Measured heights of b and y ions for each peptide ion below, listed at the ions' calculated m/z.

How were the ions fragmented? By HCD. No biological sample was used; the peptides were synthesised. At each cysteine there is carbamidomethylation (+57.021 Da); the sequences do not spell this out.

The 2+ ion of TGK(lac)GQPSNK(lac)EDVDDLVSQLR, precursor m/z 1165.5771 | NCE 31
1827.86  2 b16;
1786.88  34 y15;
1728.79  1 b15;
1602.80  5 y13;
1500.68  7 b13;
1488.75  11 y12;
1385.65  4 b12;
1286.59  4 b11;
1044.57  6 y9;
1042.52  19 b9;
957.97  11 y16²⁺;
945.50  8 y8;
893.94  50 y15²⁺;
830.47  11 y7;
808.36  9 b14²⁺;
750.84  5 b13²⁺;
644.82  5 y11²⁺;
602.36  16 y5;
544.27  60 b5;
503.29  48 y4;
416.26  5 y3;
416.21  20 b4;
359.19  18 b3;
288.20  14 y2;
175.12  100 y1

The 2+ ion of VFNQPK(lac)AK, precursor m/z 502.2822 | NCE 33
904.49  26 y7;
757.42  58 y6;
643.38  7 y5;
515.32  100 y4;
489.25  1 b4;
452.75  3 y7²⁺;
418.27  9 y3;
379.21  2 y6²⁺;
361.19  5 b3;
247.14  19 b2;
218.15  5 y2;
147.11  6 y1

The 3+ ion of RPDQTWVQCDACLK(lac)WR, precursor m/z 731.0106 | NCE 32
1020.49  15 y7;
1011.50  35 b8;
969.44  4 y14²⁺;
883.44  60 b7;
797.37  16 y11²⁺;
784.37  100 b6;
704.33  6 y10²⁺;
674.40  74 y4;
598.29  43 b5;
561.31  62 y3;
506.25  12 b8²⁺;
497.25  29 b4;
442.22  27 b7²⁺;
392.69  17 b6²⁺;
369.19  22 b3;
361.20  51 y2;
337.70  5 y4²⁺;
299.65  2 b5²⁺;
281.16  4 y3²⁺;
175.12  60 y1